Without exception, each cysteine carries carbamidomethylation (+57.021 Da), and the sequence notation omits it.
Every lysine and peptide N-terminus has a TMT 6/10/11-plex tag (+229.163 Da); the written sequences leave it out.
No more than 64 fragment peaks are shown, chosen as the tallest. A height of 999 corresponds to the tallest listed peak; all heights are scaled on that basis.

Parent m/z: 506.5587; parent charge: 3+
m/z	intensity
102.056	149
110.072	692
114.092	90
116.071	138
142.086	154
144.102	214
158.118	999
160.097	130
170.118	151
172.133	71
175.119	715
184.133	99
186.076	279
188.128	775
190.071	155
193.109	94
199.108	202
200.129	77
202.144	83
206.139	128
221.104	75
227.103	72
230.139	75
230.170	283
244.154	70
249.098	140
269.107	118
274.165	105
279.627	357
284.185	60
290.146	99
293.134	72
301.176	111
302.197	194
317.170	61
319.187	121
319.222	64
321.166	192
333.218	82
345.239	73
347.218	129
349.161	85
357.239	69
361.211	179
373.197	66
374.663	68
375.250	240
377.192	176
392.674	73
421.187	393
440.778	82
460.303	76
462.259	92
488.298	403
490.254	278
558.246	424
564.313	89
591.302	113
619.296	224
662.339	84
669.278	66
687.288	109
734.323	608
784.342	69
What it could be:
1. MEEDPEHMDR (almost certain, 99%)
Error: +3.5 ppm
Share of listed intensity explained: 42%
Bond coverage: 9 of 9
Neutral mass: 1516.654 Da
Stretches of unproven order: none
Peaks accounted for:
  102.056 Imm-E
  110.072 Imm-H
  175.119 y(1)
  230.170 intact tag
  279.627 y(4)^2
  290.146 y(2)
  333.218 a(1)
  361.211 b(1)
  392.674 y(6)^2
  421.187 y(3)
  462.259 a(2)
  490.254 b(2)
  558.246 y(4)
  591.302 a(3)
  619.296 b(3)
  669.278 y(5)-H2O
  687.288 y(5)
  734.323 b(4)
  784.342 y(6)

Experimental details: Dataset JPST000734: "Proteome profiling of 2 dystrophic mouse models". Sample source (organism): Mus musculus. Sample conditions: strain: C57BL/6 background; material: tibialis anterior muscle; health: mixed: healthy and Duchenne muscular dystrophy models; multiplexed genotypes: wild type, mdx, mdx52 (3 mice each); fraction: IEF fraction 22. Proteolytic enzyme: trypsin. The instrument in this experiment was Q Exactive; ions were fragmented by HCD.